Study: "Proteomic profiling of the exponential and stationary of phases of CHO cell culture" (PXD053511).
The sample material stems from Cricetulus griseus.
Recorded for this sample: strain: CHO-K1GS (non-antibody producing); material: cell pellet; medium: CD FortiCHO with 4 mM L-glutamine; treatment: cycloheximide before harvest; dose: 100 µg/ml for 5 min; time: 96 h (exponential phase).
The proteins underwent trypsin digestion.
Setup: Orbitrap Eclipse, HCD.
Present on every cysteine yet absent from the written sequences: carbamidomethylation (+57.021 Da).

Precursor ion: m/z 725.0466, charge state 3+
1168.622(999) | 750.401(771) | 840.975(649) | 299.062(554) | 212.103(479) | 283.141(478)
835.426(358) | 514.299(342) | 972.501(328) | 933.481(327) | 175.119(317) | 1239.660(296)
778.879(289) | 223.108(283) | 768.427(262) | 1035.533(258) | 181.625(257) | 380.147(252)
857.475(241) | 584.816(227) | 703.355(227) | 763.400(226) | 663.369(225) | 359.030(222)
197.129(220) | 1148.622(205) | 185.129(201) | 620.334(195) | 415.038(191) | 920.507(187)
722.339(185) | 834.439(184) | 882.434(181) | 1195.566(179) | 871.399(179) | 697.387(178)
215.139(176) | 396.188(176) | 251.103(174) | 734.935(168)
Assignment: AILGAAAEAPLCDGLSTSSLQK, 90%
Modifications: only the fixed ones; Chemical formula: C92H157N25O33S; Monoisotopic mass: 2172.1096 Da; Precursor error: +3.8 ppm; Matched intensity: 21%
Labelled peaks:
* 185.129 = b(2)
* 663.369 = y(6)
* 697.387 = b(8)
* 703.355 = y(13) 2+
* 750.401 = y(7)
* 768.427 = b(9)
* 920.507 = y(9)
* 1035.533 = y(10)
* 1195.566 = y(11)